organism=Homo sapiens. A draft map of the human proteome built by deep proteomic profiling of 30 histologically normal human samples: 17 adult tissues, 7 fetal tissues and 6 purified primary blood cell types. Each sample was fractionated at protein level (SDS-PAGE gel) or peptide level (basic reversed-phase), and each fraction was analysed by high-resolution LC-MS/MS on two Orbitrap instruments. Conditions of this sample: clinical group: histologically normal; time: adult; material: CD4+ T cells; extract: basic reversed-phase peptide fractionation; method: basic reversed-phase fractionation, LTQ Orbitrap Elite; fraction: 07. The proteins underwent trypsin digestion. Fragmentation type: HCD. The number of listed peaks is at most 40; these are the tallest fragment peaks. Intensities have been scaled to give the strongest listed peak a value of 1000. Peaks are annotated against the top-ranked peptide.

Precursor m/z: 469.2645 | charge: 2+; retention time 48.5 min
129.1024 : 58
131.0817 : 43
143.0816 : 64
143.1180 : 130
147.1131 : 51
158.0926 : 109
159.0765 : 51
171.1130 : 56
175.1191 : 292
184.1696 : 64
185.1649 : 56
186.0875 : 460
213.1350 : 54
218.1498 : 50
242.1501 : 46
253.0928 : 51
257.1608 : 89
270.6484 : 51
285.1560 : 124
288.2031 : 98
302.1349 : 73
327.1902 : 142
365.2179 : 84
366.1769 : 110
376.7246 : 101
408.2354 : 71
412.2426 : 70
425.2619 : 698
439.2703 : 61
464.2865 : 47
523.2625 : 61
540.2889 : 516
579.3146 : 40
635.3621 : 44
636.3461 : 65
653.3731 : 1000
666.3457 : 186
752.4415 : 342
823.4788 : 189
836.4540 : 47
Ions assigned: 143.1180 [internal-AV-CO], 158.0926 [a2], 171.1130 [internal-AV], 175.1191 [y1], 186.0875 [b2], 253.0928 [internal-DH], 257.1608 [a3], 270.6484 [y4^2+], 285.1560 [b3], 288.2031 [y2], 327.1902 [y5^2+], 366.1769 [internal-LDH], 376.7246 [y6^2+], 408.2354 [y3-NH3], 412.2426 [y7^2+], 425.2619 [y3], 523.2625 [y4-NH3], 540.2889 [y4], 635.3621 [y5-H2O], 636.3461 [y5-NH3], 653.3731 [y5], 752.4415 [y6], 823.4788 [y7]
ID: (+43.01)-AAVLDHLR - 0.99
Modifications: carbamylation on the N-terminus | Precursor error: +0.4 ppm | Explained intensity: 82% | Cleavages seen: 7 of 7 | Protein match: Integrator complex subunit 5 (INTS5, Q6P9B9) | Measured neutral mass: 936.514 Da